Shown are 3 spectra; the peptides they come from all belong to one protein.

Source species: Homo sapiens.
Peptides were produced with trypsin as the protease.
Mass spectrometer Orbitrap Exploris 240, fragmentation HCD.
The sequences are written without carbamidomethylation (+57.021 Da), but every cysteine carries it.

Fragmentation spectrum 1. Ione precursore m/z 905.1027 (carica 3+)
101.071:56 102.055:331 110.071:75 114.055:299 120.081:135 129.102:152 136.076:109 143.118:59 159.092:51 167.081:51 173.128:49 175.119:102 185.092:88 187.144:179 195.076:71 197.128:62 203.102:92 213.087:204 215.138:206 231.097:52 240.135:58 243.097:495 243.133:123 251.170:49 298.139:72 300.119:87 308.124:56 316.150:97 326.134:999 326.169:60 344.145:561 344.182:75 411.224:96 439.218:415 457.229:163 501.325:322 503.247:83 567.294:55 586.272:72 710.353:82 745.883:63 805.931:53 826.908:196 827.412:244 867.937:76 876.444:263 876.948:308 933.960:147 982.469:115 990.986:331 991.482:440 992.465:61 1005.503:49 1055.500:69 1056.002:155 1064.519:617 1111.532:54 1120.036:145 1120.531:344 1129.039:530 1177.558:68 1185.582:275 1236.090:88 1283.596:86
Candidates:
1) [Acetyl]-AETLEFNDVYQEVKGSMNDGRLR - 0.99
Matched peaks: 175.12 (y1) | 501.33 (y4) | 251.17 (y4^2) | 1005.50 (y9) | 503.25 (y9^2) | 567.29 (y10^2) | 826.91 (y14^2) | 876.44 (y15^2) | 933.96 (y16^2) | 990.99 (y17^2) | 1064.52 (y18^2) | 1129.04 (y19^2) | 1185.58 (y20^2) | 1236.09 (y21^2) | 114.06 (b1) | 243.10 (b2) | 344.15 (b3) | 457.23 (b4) | 586.27 (b5) | 992.47 (b17^2) | 867.94 (y15-17^2) | 982.47 (y17-17^2) | 1055.50 (y18-18^2) | 1056.00 (y18-17^2) | 1120.04 (y19-18^2) | 1120.53 (y19-17^2) | 326.13 (b3-18) | 439.22 (b4-18) | 316.15 (a3) | 187.14 (internal-TL-28) | 197.13 (internal-TL-18) | 203.10 (internal-ET-28) | 213.09 (internal-ET-18) | 215.14 (internal-TL) | 231.10 (internal-ET) | 243.13 (internal-LE) | 326.17 (internal-ETL-18) | 344.18 (internal-ETL) | 101.07 (imm. Q) | 102.06 (imm. E) | 120.08 (imm. F) | 136.08 (imm. Y) | 827.41 (y14^2 M+1) | 876.95 (y15^2 M+1) | 991.48 (y17^2 M+1)

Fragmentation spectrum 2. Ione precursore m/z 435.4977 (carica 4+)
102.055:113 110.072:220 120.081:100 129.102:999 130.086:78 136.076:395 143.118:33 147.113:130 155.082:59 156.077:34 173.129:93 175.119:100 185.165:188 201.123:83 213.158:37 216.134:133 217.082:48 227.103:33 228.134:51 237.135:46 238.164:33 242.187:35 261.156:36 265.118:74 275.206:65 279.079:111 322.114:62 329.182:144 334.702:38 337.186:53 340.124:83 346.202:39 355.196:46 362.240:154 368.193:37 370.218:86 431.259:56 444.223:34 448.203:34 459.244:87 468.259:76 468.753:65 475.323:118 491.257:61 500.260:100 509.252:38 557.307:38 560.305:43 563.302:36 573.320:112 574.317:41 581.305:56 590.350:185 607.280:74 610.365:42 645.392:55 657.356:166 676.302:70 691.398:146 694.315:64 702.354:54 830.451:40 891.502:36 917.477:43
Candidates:
1) IKSDHPGISITDLSKK - 0.99
Matched peaks: 147.11 (y1) | 275.21 (y2) | 362.24 (y3) | 475.32 (y4) | 238.16 (y4^2) | 590.35 (y5) | 691.40 (y6) | 346.20 (y6^2) | 242.19 (b2) | 581.31 (b5) | 368.19 (b7^2) | 129.10 (y1-18) | 130.09 (y1-17) | 573.32 (y5-17) | 830.45 (b8-18) | 917.48 (b9-18) | 459.24 (b9-18^2) | 322.11 (internal-SDH-18) | 340.12 (internal-SDH) | 355.20 (internal-PGIS) | 110.07 (imm. H)

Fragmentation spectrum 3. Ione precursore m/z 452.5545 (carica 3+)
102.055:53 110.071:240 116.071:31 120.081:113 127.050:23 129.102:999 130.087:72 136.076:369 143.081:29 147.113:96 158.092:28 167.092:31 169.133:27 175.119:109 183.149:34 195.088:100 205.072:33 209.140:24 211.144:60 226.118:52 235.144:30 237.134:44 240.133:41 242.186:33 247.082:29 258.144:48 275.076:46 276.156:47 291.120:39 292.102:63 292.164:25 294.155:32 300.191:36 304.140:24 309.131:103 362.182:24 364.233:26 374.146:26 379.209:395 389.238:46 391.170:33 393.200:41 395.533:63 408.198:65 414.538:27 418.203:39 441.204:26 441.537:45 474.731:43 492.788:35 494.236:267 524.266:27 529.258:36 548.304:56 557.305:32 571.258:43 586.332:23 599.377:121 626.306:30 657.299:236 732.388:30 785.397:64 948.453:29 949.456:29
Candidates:
1) NGHVYKYDGFR - 0.99
Matched peaks: 175.12 (y1) | 379.21 (y3) | 494.24 (y4) | 657.30 (y5) | 785.40 (y6) | 393.20 (y6^2) | 948.45 (y7) | 474.73 (y7^2) | 524.27 (y8^2) | 395.53 (y9^3) | 414.54 (y10^3) | 309.13 (b3) | 408.20 (b4) | 571.26 (b5) | 158.09 (y1-17) | 362.18 (y3-17) | 291.12 (b3-18) | 292.10 (b3-17) | 391.17 (b4-17) | 167.09 (internal-GH-28) | 195.09 (internal-GH) | 209.14 (internal-HV-28) | 237.13 (internal-HV) | 292.16 (internal-YK) | 294.16 (internal-GHV) | 110.07 (imm. H) | 120.08 (imm. F) | 136.08 (imm. Y) | 949.46 (y7 M+1)

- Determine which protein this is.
  FACT complex subunit SSRP1 (SSRP1, Q08945).

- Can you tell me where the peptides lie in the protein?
  AETLEFNDVYQEVKGSMNDGRLR (2-24), NGHVYKYDGFR (68-78), IKSDHPGISITDLSKK (565-580).

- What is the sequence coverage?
  In residues: 50 of 709, or 7%.